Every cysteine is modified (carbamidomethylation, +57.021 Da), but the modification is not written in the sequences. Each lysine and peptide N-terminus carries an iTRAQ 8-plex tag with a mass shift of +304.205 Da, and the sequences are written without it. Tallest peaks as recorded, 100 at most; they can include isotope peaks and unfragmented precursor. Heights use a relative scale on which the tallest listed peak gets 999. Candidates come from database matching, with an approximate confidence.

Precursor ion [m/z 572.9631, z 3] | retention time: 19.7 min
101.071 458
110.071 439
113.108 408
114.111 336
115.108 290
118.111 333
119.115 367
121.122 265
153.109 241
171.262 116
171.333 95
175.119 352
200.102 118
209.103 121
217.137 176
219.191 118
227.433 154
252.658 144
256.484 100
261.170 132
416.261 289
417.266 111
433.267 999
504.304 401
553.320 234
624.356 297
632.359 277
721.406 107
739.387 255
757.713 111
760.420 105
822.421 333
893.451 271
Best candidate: QAQQAM(ox)DAHLQR
Reliability: 0.99
Modified residues: oxidation on M6 | Monoisotopic mass: 1715.8680 Da | Share of listed intensity explained: 83% | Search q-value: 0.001 | Measured neutral mass: 1715.867 Da | Residues whose order the peaks leave open: A5-M6, L10-Q11
Identified fragments:
m/z 175.119: y1
m/z 416.261: y3
m/z 553.320: y4
m/z 624.356: y5
m/z 739.387: y6
m/z 433.267: b1
m/z 504.304: b2
m/z 632.359: b3
m/z 760.420: b4
m/z 822.421: y7-CH4SO
m/z 893.451: y8-CH4SO
m/z 200.102: int. AQ
m/z 209.103: int. AH
m/z 101.071: imm Q
m/z 110.071: imm H
m/z 113.108: tag reporter
m/z 114.111: tag reporter
m/z 115.108: tag reporter
m/z 118.111: tag reporter
m/z 119.115: tag reporter
m/z 121.122: tag reporter
m/z 417.266: y3 isotope

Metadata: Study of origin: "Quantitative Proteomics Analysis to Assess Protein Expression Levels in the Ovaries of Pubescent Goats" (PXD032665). Taxon: Capra hircus. Protease: trypsin. Analysis was carried out on Q Exactive HF.